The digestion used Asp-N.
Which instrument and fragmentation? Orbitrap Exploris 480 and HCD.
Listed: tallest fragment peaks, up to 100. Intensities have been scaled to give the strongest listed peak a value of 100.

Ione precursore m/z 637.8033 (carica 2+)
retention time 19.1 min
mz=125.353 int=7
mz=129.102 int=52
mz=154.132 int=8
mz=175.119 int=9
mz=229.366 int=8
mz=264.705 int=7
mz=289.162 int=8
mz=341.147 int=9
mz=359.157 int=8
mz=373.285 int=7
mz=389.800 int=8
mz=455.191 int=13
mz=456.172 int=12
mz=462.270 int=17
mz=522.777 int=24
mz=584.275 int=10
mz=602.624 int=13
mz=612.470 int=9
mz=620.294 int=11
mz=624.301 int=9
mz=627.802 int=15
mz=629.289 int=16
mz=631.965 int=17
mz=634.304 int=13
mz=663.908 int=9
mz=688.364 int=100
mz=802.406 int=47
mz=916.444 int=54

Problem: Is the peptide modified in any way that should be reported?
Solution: Modifications to report: none.

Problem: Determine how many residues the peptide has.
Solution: Its length is 11 residues.

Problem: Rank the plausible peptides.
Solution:
1) DDKNNPESVTR: high, 99%

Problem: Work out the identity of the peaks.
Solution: 175.119 [y1+], 341.147 [b3-H2O+], 359.157 [b3+], 455.191 [b4-H2O+], 456.172 [b4-NH3+], 462.270 [y4+], 522.777 [y9++], 629.289 [p-NH3++], 688.364 [y6+], 802.406 [y7+], 916.444 [y8+]

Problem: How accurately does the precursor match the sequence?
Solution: The error is +1.7 ppm, given a calculated m/z of 637.8022.

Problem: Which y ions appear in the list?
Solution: y1, y4, y6, y7, y8 and y9.

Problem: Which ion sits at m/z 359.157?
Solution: m/z 359.157 is identified as b3+, representing the first 3 residues (DDK), charge 1+.

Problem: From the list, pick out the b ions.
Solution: b3.